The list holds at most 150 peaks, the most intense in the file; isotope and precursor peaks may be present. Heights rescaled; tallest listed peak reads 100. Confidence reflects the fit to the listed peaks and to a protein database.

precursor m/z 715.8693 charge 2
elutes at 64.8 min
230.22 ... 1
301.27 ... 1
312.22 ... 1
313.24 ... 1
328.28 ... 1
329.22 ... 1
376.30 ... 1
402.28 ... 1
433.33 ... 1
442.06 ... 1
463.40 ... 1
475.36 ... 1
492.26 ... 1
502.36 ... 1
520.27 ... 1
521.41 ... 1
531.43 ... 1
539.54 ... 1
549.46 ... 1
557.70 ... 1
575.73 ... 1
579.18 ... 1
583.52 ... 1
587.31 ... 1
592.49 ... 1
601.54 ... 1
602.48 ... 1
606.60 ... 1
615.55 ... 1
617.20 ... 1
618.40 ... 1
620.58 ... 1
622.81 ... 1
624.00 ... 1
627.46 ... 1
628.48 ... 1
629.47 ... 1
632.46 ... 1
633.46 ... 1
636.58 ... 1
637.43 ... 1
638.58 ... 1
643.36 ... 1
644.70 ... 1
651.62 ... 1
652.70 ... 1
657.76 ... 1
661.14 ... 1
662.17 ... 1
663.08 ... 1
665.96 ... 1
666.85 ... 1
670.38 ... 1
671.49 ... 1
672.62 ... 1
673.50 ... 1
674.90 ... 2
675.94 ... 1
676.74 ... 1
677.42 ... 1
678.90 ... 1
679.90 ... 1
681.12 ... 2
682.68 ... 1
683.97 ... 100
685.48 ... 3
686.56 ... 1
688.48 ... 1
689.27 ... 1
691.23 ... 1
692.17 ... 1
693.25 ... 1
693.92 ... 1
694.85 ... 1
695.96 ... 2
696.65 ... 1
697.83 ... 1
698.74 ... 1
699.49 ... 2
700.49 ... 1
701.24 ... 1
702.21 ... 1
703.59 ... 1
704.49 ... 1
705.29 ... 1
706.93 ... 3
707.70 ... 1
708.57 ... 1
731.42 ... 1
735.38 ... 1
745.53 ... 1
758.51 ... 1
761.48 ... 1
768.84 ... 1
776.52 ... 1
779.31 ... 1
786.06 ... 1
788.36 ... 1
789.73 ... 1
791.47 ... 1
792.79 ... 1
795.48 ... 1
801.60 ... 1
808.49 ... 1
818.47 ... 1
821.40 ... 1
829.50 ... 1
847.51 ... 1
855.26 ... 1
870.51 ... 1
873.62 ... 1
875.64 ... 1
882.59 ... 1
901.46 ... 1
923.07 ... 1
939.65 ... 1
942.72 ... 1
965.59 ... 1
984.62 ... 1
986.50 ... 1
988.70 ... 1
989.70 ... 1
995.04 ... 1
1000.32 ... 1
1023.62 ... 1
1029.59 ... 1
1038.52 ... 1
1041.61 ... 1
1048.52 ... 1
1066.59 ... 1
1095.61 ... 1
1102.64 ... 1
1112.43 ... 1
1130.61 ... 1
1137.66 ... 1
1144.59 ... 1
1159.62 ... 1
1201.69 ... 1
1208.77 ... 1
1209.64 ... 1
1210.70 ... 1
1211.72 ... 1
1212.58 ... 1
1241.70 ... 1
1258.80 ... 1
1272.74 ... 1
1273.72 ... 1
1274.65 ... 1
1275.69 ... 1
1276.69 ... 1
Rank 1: (+229.16)-ATFM(+15.99)VGSYGPR, uncertain
Assignments: 706.93 [parent-H2O++]

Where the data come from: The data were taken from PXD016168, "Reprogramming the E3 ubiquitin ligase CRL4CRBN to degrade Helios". The sample is from Homo sapiens. Recorded for this sample: run type: fraction series; strain: Jurkat; material: cells; health: T-cell acute lymphoblastic leukemia cell line; time: 4 hours; tmt channels: vehicle (DMSO) x3, ALV1 1 µM, ALV2 1 µM; fraction: 17. Digest: trypsin. The peptide ions were fragmented by CID; the mass spectrometer was Orbitrap Fusion Lumos. Low-resolution MS/MS; allow 0.5 m/z on fragment masses.